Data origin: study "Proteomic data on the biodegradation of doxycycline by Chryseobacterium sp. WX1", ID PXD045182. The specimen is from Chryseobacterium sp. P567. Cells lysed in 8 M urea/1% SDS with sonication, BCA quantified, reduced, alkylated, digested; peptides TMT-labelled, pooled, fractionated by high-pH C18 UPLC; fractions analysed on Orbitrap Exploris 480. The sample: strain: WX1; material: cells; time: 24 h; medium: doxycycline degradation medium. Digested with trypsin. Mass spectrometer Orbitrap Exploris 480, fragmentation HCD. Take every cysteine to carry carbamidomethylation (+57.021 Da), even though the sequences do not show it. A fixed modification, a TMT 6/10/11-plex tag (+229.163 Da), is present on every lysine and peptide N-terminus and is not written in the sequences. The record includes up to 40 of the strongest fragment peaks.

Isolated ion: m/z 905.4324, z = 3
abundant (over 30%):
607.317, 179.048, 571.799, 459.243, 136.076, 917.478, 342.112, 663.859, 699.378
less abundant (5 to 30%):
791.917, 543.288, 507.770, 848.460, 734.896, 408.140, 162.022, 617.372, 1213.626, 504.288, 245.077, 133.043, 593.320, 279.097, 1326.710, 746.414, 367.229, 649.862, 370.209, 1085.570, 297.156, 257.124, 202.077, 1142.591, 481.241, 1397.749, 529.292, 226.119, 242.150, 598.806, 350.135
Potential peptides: {"HHIEGNPAGAIAANLQAAYDEYC": "confident, 99%"}
Modifications: only the fixed ones | Molecular formula: C115[13C]4H177N32[15N]O38S | Intensity explained: 94% | Cleavages seen: 16 of 22 | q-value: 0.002 | Measured neutral mass: 2713.275 Da | Stretches of unproven order: G5-N6, Q16-E21
Peak labels:
607.32 b10++
179.05 y1+
571.80 b9++
459.24 b6++
136.08 imm(Y)
917.48 b6+
342.11 y2+
663.86 b11++
699.38 b12++
791.92 b14++
543.29 b8++
507.77 b7++
848.46 b15++
734.90 b13++
408.14 int YDE
617.37 b3+
1213.63 b10+
504.29 b2+
245.08 int DE
133.04 imm(C(cam))
279.10 int YD
1326.71 b11+
746.41 b4+
367.23 b1+
370.21 int IAAN
1085.57 b8+
297.16 int PAGA
257.12 int AAN
1142.59 b9+
1397.75 b12+
226.12 int PAG
242.15 int LQ
598.81 b10-NH3++
350.14 int AYD